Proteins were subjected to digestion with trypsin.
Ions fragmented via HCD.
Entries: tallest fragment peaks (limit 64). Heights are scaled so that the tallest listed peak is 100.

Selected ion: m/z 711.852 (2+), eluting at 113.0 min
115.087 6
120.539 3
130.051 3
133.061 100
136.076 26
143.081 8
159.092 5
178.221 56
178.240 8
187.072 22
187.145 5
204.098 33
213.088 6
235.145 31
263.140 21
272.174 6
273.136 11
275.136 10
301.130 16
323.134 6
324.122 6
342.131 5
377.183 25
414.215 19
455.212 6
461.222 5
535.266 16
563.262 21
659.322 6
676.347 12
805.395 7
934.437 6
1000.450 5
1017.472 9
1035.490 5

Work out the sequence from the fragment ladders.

Converting the precursor at m/z 711.852 (2+) to neutral mass gives 1421.689 Da.

y ladder as read from the C-terminus, with water plus a proton (19.018) as the base:
y1 133.061: +114.043 = N
y2 204.098: +71.037 = A
y3 275.136: +71.038 = A
From the last y ion up to MH+: 1147.56 = an unread stretch

Beginning at a proton (1.007), read the b ions from the N-terminus:
b2 263.140: +262.133 = a gap, perhaps V + Y
b3 377.183: +114.043 = N
b4 563.262: +186.079 = W
b5 676.347: +113.085 = L/I
b6 805.395: +129.048 = a gap consistent with E
b7 934.437: +129.042 = a gap consistent with E
b8 1035.490: +101.053 = T

From b 1035.490, y 275.136 and the neutral mass: 113.08 = L/I

What the steps support is (262.133 Da)NWL(129.048 Da)(129.042 Da)TLAAN; they leave the rest open. Leu and Ile weigh the same, so both are written L.

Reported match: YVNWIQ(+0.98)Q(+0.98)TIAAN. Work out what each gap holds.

- YV: calculated 262.132, observed 262.133
- Q(+0.98): calculated 129.043, observed 129.048
- Q(+0.98): calculated 129.043, observed 129.042
Calculated mass 1421.683 Da; observed 1421.689 Da.

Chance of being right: 99%
Marked peaks: 115.09 is internal AA-CO; 133.06 is y1+; 136.08 is imm(Y); 143.08 is internal AA; 159.09 is imm(W); 187.07 is y2-NH3+; 204.10 is y2+; 235.15 is a2+; 263.14 is b2+; 273.14 is internal NW-CO; 275.14 is y3+; 301.13 is internal NW; 377.18 is b3+; 414.22 is internal NWI; 535.27 is a4+; 563.26 is b4+; 659.32 is b5-NH3+; 676.35 is b5+; 805.40 is b6+; 934.44 is b7+; 1017.47 is b8-H2O+; 1035.49 is b8+